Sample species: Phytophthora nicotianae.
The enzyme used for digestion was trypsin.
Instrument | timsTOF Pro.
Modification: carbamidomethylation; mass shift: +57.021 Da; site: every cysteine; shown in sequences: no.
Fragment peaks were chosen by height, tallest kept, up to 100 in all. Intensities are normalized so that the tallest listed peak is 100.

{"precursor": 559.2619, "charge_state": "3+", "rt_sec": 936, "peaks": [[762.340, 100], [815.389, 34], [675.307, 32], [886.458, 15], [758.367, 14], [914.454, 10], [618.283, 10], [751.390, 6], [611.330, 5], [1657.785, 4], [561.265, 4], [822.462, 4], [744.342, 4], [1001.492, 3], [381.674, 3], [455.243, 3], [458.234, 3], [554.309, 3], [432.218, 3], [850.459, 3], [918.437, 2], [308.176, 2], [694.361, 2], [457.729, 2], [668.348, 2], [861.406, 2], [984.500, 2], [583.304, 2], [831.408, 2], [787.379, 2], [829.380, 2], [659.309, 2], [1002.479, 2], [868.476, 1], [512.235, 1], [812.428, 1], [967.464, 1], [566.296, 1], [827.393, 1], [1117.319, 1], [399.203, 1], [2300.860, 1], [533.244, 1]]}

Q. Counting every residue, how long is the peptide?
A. Peptide length = 17 residues.

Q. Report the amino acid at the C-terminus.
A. R (arginine).

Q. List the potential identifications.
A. GIHFVGM[Oxidation]GVSGGEEGAR
Conf.: 0.99
Alternatives: none

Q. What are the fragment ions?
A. b3 (308.176), y8(2+) (381.674), y4 (432.218), b4 (455.243), b9(2+) (457.729), y11(2+) (533.244), b5 (554.309), y5 (561.265), b6 (611.330), y6 (618.283), y7 (675.307), b8-CH4SO (751.390), b7 (758.367), y8 (762.340), b8 (815.389), b9-CH4SO (850.459), y9 (861.406), a9 (886.458), b9 (914.454), y10 (918.437), b10 (1001.492)